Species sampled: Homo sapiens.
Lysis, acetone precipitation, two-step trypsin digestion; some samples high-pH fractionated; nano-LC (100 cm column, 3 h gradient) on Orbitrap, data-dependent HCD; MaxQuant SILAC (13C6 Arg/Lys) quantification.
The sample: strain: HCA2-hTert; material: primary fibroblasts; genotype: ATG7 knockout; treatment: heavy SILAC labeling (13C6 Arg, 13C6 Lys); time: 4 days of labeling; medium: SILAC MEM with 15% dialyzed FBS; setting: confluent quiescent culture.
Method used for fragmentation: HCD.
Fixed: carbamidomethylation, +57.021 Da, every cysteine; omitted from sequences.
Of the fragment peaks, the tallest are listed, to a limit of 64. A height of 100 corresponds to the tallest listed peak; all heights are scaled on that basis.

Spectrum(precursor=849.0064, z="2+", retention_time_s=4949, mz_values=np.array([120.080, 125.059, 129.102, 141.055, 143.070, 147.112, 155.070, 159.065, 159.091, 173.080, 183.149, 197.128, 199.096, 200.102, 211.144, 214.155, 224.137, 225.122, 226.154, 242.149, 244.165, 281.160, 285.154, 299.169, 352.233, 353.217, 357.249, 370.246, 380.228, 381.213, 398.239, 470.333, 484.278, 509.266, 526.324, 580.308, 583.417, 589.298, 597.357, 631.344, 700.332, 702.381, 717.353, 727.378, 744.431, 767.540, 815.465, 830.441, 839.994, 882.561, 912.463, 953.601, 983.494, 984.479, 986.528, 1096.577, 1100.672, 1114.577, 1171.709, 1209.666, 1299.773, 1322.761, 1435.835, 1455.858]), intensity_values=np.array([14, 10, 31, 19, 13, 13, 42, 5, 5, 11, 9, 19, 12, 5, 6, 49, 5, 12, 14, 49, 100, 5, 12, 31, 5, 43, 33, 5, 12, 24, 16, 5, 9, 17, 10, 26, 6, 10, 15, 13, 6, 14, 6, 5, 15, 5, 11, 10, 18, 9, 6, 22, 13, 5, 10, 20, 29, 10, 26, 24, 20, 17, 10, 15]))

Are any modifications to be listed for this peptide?
No, none.

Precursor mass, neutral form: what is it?
1695.998 Da, the result of (m/z minus 1.00728) times 2.

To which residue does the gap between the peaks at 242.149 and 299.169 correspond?
Taking the difference yields 57.020, in agreement with glycine (G), residue mass 57.021.

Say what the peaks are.
147.112  y1
244.165  y2
357.249  y3
470.333  y4
583.417  y5
767.540  y7
882.561  y8
953.601  y9
1100.672  y10
1171.709  y11
1299.773  y12
1455.858  y14
242.149  b2
299.169  b3
398.239  b4
1114.577  b11
129.102  y1-H2O
226.154  y2-H2O
224.137  b2-H2O
225.122  b2-NH3
281.160  b3-H2O
380.228  b4-H2O
381.213  b4-NH3
509.266  b5-NH3
580.308  b6-NH3
727.378  b7-NH3
912.463  b9-H2O
983.494  b10-H2O
984.479  b10-NH3
1096.577  b11-H2O
1209.666  b12-H2O
1435.835  b14-H2O
214.155  a2
370.246  a4
839.994  prec-H2O++
183.149  IP-CO internal
200.102  QA internal
211.144  IP internal
285.154  GVQ internal
120.080  immonium F

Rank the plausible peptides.
1. QLGVQAFADALLIIPK | almost certain

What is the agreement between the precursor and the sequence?
m/z calculated: 849.0034. Resulting error: +3.5 ppm.

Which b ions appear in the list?
b2, b3, b4 and b11.

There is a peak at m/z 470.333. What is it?
m/z 470.333 is labelled y4, which refers to the last 4 residues (IIPK), charge 1+.

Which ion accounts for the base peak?
The m/z 244.165 peak is y2, meaning the last 2 residues (PK), charge 1+.